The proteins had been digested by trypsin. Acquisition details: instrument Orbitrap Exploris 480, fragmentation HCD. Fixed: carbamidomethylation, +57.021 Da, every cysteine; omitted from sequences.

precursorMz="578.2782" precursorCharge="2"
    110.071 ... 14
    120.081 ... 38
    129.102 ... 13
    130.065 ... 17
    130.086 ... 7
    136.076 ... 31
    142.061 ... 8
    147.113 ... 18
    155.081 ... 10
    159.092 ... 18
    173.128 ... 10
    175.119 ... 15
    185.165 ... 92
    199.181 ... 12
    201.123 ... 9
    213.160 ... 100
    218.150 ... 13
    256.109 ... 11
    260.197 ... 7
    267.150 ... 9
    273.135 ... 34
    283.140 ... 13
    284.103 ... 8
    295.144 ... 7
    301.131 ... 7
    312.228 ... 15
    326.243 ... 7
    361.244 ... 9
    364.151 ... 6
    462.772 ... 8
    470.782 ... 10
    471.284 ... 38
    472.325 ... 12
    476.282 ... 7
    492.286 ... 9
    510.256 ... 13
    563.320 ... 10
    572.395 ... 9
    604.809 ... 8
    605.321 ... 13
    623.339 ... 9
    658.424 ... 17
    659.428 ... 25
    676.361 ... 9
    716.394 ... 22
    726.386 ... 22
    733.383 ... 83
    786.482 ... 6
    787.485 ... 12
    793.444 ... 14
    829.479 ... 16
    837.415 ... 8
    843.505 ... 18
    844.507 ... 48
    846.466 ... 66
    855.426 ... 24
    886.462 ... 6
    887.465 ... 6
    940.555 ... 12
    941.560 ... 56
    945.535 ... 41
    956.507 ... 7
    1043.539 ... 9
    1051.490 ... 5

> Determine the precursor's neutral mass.
A neutral mass of 1154.542 Da follows from (m/z − 1.00728) × 2.

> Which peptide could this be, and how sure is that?
NWEYAMTIK (very strong, 99%)

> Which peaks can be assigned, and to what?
[(147.113, "y1"), (260.197, "y2"), (361.244, "y3"), (492.286, "y4"), (563.320, "y5"), (726.386, "y6"), (855.426, "y7"), (301.131, "b2"), (129.102, "y1-H2O"), (130.086, "y1-NH3"), (837.415, "y7-H2O"), (284.103, "b2-NH3"), (273.135, "a2"), (136.076, "immonium Y"), (159.092, "immonium W")]
Likely interfering peptide: VLPGQSVLLAR [z=2] - y1 175.119, b2 213.160, y4 472.325, y6 658.424, y7 786.482, y8 843.505, y9 940.555